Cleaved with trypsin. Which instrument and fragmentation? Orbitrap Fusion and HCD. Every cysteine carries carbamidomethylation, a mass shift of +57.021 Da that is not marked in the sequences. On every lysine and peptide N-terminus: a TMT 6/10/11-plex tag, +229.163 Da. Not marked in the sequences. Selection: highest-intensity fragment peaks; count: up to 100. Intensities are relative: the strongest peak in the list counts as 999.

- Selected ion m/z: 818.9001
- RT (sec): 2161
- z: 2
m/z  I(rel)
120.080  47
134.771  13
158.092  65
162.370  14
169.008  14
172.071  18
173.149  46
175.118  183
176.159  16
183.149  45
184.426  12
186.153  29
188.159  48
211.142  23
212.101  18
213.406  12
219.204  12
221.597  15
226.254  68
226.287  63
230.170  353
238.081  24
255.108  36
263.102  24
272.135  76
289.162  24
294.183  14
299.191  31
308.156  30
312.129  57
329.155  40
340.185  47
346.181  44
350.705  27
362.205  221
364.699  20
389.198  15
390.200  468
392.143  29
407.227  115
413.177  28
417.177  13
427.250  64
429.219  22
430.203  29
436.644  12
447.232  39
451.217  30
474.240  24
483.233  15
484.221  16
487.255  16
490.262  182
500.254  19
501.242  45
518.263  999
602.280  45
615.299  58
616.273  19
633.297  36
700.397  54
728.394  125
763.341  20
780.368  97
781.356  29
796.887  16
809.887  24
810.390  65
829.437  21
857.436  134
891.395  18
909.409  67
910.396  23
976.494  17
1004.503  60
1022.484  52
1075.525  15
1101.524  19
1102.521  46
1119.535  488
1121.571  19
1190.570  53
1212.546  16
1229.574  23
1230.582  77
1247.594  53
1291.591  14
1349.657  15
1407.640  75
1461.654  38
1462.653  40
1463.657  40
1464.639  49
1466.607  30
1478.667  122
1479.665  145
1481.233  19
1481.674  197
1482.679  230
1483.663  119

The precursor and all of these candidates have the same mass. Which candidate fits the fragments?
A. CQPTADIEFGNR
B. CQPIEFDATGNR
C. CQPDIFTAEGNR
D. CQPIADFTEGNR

Answer: B
Ion matches (b and y): 8 for A, 16 for B, 8 for C and 10 for D.

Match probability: 0.99
Marked peaks:
immonium F	120.08
y1-NH3	158.09
internal GN	172.07
y1	175.12
internal PI-CO	183.15
internal PI	211.14
cleaved tag	230.17
internal FD	263.10
y2-NH3	272.14
y2	289.16
y3-NH3	329.16
internal PIE	340.19
y3	346.18
a1	362.21
b1	390.20
internal EFD	392.14
y4-H2O	429.22
y4-NH3	430.20
y4	447.23
internal PIEF	487.26
a2	490.26
b2-H2O	500.25
b2-NH3	501.24
b2	518.26
internal PIEFD	602.28
y11-H2O²⁺	615.30
y6-NH3	616.27
y6	633.30
a4	700.40
b4	728.39
y7-NH3	763.34
y7	780.37
p-H2O²⁺	809.89
p-NH3²⁺	810.39
a5	829.44
b5	857.44
y8-H2O	891.40
y8	909.41
b6	1004.50
y9	1022.48
b7-H2O	1101.52
b7-NH3	1102.52
b7	1119.54
b8	1190.57
y11-H2O	1229.57
y11-NH3	1230.58
y11	1247.59